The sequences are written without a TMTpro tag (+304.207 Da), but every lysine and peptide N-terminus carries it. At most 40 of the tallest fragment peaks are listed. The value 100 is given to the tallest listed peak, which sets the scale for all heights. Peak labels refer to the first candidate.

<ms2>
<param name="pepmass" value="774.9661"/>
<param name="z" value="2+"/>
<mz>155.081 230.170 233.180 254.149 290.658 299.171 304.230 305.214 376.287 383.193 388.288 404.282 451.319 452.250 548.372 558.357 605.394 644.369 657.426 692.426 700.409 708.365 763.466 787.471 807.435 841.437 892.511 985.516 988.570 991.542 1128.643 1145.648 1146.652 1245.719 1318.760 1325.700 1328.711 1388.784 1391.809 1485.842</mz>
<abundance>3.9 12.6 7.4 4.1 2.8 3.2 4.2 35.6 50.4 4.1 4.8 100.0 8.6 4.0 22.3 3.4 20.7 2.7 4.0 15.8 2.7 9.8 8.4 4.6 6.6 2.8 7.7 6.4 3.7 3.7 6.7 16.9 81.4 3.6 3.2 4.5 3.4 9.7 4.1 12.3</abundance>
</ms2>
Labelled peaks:
155.08  int. PG
254.15  int. PGV
305.21  whole tag
376.29  a1
383.19  int. PGVE
404.28  b1
451.32  y1
548.37  y2
558.36  b3
605.39  y3
657.43  b4
692.43  y4
763.47  y5
892.51  y6
1145.65  y9
Proposed peptides:
- VPGVEASGPK, probability 99%
Modified residues: only the fixed ones | Explained intensity: 59% | Bonds covered: 8 of 9 | Precursor neutral mass: 1547.918 Da | Residues whose order the peaks leave open: P2-G3

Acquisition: Species sampled: Mus musculus. Recorded for this sample: strain: C57BL/6J; genotype: wild type; mixed in run: ages 6, 15, 24 and 30 months. Peptides were generated by digestion with trypsin. Acquired on Orbitrap Fusion Lumos.